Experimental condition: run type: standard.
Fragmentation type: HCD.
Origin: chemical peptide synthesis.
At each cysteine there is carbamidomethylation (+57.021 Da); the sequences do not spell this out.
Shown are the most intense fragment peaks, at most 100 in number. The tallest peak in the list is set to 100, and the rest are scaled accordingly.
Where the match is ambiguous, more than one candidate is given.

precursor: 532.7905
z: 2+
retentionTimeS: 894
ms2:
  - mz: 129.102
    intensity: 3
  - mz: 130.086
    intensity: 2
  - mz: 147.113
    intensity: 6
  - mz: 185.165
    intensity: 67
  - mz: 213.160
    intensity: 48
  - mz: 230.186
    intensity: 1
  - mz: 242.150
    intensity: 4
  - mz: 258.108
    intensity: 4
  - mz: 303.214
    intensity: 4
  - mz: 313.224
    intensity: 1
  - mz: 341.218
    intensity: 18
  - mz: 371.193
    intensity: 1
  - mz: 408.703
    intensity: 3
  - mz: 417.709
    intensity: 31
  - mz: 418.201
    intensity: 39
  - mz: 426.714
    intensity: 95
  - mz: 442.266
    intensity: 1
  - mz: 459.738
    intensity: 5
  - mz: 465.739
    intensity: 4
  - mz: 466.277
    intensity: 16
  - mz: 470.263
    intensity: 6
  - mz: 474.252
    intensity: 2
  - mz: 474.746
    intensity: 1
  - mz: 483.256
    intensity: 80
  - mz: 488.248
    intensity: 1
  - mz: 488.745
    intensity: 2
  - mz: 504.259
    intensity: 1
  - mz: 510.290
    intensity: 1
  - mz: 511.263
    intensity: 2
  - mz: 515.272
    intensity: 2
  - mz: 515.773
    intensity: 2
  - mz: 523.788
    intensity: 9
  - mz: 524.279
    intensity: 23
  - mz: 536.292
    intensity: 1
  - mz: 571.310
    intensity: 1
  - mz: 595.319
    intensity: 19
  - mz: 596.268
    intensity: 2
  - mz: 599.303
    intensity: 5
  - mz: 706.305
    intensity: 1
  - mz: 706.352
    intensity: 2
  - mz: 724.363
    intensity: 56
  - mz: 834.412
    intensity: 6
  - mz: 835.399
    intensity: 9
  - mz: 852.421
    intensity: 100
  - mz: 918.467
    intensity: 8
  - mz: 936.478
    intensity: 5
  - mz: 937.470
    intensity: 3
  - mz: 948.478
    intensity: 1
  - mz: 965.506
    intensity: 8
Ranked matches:
- VLQEEYRK 99%
Mods: none | Elemental formula: C47H77N13O15 | Mass error: +0.2 ppm | Bonds covered: 7 of 7 | Order not shown by the fragments: none
Fragment ions:
- 852.421: y6+
- 426.714: y6++
- 483.256: y7++
- 185.165: a2+
- 724.363: y5+
- 213.160: b2+
- 418.201: y6-NH3++
- 417.709: y6-H2O++
- 524.279: precursor-NH3++
- 595.319: y4+
- 341.218: b3+
- 466.277: y3+
- 835.399: y6-NH3+
- 523.788: precursor-H2O++
- 918.467: b7+
- 965.506: y7+
- 834.412: y6-H2O+
- 470.263: b4+
- 147.113: y1+
- 599.303: b5+
- 459.738: b7++
- 258.108: int QE
- 303.214: y2+
- 242.150: int LQ
- 129.102: y1-H2O+
- 706.352: y5-H2O+
- 474.252: y7-H2O++
- 130.086: y1-NH3+
- 474.746: y7-NH3++
- 371.193: int LQE
- 571.310: a5+
- 313.224: a3+
- 442.266: a4+
- 948.478: y7-NH3+